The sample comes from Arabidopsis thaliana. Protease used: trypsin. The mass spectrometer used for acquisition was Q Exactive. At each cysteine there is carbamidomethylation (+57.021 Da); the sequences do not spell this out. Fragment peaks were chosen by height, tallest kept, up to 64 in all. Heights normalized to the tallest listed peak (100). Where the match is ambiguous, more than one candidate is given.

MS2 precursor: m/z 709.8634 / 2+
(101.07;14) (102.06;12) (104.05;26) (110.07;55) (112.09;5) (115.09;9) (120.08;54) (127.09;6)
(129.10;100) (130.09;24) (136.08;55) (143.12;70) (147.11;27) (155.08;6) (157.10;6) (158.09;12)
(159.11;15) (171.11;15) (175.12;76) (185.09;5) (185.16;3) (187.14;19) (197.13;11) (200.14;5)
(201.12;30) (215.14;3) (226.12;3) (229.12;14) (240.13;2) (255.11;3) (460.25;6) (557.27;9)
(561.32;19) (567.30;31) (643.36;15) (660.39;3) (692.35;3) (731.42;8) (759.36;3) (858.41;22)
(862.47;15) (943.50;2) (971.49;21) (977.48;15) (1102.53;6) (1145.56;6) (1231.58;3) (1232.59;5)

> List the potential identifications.
1. GIDRDMAVLMAAR [99%]

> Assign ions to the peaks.
ion	m/z
imm(M)	104.05
imm(R-NH3)	112.09
a2	143.12
y1-NH3	158.09
b2	171.11
y1	175.12
ID-CO internal	201.12
ID internal	229.12
b5	557.27
y5	561.32
y10(2+)	567.30
y6-NH3	643.36
y6	660.39
y7	731.42
b8	858.41
y8	862.47
a9	943.50
b9	971.49
y9	977.48
b10	1102.53
y11-NH3	1231.58

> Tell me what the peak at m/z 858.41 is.
mz=858.41; ion=b8; description=the first 8 residues (GIDRDMAV), charge 1+

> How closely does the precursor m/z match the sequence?
Expected m/z 709.8658; deviation -3.3 ppm.